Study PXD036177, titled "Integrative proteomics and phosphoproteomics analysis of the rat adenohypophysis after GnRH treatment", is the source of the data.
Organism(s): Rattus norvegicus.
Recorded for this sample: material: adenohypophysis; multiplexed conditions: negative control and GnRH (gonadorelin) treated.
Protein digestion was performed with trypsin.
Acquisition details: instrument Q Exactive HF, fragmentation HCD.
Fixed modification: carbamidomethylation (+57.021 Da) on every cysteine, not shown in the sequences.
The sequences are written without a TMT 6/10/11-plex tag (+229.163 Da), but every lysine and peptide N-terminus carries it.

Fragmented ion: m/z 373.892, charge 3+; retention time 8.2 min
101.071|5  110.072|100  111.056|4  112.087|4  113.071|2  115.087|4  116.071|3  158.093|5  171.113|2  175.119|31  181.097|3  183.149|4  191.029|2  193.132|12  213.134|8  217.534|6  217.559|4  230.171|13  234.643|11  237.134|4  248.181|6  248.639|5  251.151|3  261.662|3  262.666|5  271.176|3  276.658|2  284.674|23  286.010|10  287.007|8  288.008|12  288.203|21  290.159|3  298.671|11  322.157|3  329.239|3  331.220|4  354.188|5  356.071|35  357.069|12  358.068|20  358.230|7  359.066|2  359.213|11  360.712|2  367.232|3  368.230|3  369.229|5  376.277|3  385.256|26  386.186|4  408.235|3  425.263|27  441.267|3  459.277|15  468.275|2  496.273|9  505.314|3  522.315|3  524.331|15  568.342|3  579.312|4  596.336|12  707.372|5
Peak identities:
imm. Q: 101.07
imm. H: 110.07
imm. R-NH3: 112.09
y1-NH3: 158.09
y1: 175.12
y3++: 213.13
intact tag: 230.17
internal-HV: 237.13
internal-HL: 251.15
y4++: 262.67
y2-NH3: 271.18
y2: 288.20
b3-NH3++: 290.16
b3++: 298.67
b1: 358.23
y3-NH3: 408.24
y3: 425.26
b2-H2O: 441.27
b2: 459.28
y4: 524.33
a3: 568.34
b3-NH3: 579.31
b3: 596.34
Match: QTHVHLR
Estimated probability: 99%
Mods: only the fixed ones; Monoisotopic mass: 1118.6512 Da; Share of listed intensity explained: 51%; Cleavages seen: 6 of 6; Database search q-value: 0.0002; Protein: Kelch repeat and BTB (POZ) domain containing 2 (Predicted), isoform CRA_a (Kbtbd2, A6K117); Organism: Rattus norvegicus; Precursor neutral mass: 1118.654 Da; Residues the ladder does not order: none